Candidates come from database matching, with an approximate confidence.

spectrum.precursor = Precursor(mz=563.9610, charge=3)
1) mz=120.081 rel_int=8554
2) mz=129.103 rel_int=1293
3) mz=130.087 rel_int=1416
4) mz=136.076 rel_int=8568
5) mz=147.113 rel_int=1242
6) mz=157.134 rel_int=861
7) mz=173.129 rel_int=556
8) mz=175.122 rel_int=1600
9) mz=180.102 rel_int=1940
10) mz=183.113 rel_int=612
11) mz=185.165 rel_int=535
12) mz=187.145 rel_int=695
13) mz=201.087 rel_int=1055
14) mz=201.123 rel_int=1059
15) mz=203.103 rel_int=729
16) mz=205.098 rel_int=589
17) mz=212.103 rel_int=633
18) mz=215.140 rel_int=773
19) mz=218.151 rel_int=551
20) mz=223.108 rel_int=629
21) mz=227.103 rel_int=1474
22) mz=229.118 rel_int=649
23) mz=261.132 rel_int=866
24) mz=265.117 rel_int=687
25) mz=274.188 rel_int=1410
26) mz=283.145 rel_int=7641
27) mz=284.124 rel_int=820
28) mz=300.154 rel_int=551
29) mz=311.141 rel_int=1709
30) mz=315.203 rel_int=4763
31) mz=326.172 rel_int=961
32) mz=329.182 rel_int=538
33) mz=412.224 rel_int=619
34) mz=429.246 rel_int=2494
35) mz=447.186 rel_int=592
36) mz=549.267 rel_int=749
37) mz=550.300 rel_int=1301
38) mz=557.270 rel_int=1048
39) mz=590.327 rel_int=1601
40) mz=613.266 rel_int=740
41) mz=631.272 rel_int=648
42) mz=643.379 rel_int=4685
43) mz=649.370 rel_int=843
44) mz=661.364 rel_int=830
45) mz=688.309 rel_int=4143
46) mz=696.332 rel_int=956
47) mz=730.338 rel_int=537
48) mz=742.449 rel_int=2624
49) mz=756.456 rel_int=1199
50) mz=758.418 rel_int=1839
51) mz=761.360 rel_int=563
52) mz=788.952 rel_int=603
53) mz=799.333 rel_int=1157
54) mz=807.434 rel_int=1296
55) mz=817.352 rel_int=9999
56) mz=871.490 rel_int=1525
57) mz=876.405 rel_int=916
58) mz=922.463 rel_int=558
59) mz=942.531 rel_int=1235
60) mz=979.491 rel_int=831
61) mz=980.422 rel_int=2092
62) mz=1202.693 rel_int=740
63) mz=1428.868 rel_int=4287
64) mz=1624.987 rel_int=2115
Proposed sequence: TTYGPEVAEVTINPAK
Chance of being right: 0.99
Theoretical neutral mass: 1688.8621 Da
Intensity explained: 34%
Bond coverage: 9 of 15
Protein: Elongation factor 1-beta (SMACR_07431, A0A8S8ZQ80)
Protein positions: 79-94
Precursor neutral mass: 1688.861 Da
Annotation: 129.103 -> y1-H2O, 130.087 -> y1-NH3, 136.076 -> Imm-Y, 147.113 -> y1, 201.123 -> y2-NH3, 203.103 -> b2, 218.151 -> y2, 284.124 -> int. GPE, 300.154 -> int. EVA, 315.203 -> y3, 326.172 -> int. PEV, 329.182 -> int. TIN, 412.224 -> y4-NH3, 429.246 -> y4, 447.186 -> int. YGPE, 631.272 -> b6-H2O, 643.379 -> y6, 730.338 -> b7-H2O, 742.449 -> y7, 871.490 -> y8, 942.531 -> y9

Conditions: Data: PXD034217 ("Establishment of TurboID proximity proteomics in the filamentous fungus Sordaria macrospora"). Taxon: Sordaria macrospora. Sample details: material: mycelium; medium: Sordaria Westergaard's medium with 50 nM biotin and 40 mg/L arginine; time: 4 days growth; treatment: biotin boost 10 µM, 30 min; extract: biotin affinity purification (Strep-Tactin). Digested with trypsin. Instrument: Q Exactive HF. Fragments with a clear isotope pattern were recalculated as singly charged ions.